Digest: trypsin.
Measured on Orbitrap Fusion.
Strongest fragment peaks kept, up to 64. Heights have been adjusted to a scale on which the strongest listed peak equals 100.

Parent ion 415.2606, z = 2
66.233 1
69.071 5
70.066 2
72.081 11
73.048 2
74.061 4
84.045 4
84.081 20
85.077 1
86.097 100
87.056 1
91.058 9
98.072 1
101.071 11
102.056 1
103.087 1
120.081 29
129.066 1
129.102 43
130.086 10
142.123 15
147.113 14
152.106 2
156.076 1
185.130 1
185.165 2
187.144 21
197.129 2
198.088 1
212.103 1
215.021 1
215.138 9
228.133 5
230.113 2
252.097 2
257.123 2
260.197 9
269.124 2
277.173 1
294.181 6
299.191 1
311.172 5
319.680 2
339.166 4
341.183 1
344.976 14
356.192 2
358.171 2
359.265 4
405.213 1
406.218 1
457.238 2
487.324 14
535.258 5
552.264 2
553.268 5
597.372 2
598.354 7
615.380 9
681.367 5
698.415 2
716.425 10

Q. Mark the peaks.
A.
m/z 147.113: y1 +K
m/z 260.197: y2 +L
m/z 359.265: y3 +V
m/z 487.324: y5 +GA
m/z 615.380: y6 +Q
m/z 716.425: y7 +T
m/z 215.138: b2 +IT
m/z 129.102: y1-H2O
m/z 130.086: y1-NH3
m/z 598.354: y6-NH3
m/z 698.415: y7-H2O
m/z 197.129: b2-H2O
m/z 187.144: a2
m/z 129.066: int. GA
m/z 212.103: int. TQ-H2O
m/z 228.133: int. GAV
m/z 230.113: int. TQ
m/z 257.123: int. QGA
m/z 356.192: int. QGAV
m/z 358.171: int. TQGA
m/z 72.081: immonium V
m/z 74.061: immonium T
m/z 84.045: immonium Q-NH3
m/z 84.081: immonium K-NH3
m/z 86.097: immonium L/I
m/z 101.071: immonium Q

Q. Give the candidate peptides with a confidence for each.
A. ITQGAVLK (0.99)

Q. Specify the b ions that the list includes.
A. b2.

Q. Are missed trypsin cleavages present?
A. None present.

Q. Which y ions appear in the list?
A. y1, y2, y3, y5, y6 and y7.